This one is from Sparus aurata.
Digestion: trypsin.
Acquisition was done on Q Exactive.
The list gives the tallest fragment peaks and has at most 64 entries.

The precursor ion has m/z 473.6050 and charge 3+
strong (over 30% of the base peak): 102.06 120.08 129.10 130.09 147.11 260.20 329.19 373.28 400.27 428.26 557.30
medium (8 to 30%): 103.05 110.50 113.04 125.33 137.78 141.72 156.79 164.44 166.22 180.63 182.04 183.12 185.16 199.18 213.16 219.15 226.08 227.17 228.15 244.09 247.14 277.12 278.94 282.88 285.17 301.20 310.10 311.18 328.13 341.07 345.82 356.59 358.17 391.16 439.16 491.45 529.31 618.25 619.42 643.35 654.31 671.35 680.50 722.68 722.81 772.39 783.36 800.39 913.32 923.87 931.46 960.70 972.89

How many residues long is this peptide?
Residues: 12.

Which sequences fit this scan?
RATVENEFVLLK [99%]

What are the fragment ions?
147.11 y1
260.20 y2
373.28 y3
619.42 y5
228.15 b2
329.19 b3
428.26 b4
557.30 b5
671.35 b6
800.39 b7
129.10 y1-18
130.09 y1-17
311.18 b3-18
654.31 b6-17
783.36 b7-17
301.20 a3
400.27 a4
529.31 a5
643.35 a6
772.39 a7
185.16 internal VL-28
199.18 internal LL-28
213.16 internal VL
219.15 internal FV-28
226.08 internal EN-18
227.17 internal LL
244.09 internal EN
247.14 internal FV
277.12 internal EF
391.16 internal NEF
102.06 E immonium
120.08 F immonium

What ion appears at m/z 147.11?
The annotation at m/z 147.11 is y1, which stands for the last residue (K), charge 1+.